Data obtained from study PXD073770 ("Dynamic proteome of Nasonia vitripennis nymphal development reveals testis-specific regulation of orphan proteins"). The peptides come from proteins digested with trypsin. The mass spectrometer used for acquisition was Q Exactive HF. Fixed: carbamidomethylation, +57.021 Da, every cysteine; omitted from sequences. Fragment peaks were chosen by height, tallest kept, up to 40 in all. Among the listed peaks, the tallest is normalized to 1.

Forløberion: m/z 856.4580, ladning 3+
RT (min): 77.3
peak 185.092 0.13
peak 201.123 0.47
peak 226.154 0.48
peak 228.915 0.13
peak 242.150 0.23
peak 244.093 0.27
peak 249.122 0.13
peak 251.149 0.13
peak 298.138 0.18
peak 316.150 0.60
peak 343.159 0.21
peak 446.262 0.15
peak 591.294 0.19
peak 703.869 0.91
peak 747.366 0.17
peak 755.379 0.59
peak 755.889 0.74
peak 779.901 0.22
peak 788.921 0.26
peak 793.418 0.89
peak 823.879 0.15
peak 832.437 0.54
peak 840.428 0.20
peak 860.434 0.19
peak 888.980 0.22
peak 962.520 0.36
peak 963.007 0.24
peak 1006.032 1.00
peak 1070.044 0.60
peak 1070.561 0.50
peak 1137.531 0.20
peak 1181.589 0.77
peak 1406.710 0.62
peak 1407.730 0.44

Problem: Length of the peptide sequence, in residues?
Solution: 23 amino acid residues.

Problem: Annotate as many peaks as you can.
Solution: 747.366 y6 | 860.434 y7 | 1181.589 y10 | 591.294 y10++ | 703.869 y12++ | 788.921 y14++ | 832.437 y15++ | 888.980 y16++ | 962.520 y17++ | 1006.032 y18++ | 1070.044 y19++ | 201.123 b2 | 316.150 b3 | 298.138 b3-H2O | 185.092 int. PS | 226.154 int. PK | 242.150 int. LQ | 251.149 int. HI

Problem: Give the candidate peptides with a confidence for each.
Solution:
#1 LSDLQSFLSGIPKPSHIESEVQR [99%]

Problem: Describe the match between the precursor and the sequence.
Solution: Theoretical m/z 856.4536; mass error +5.1 ppm.

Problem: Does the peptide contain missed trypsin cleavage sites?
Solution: Zero missed sites.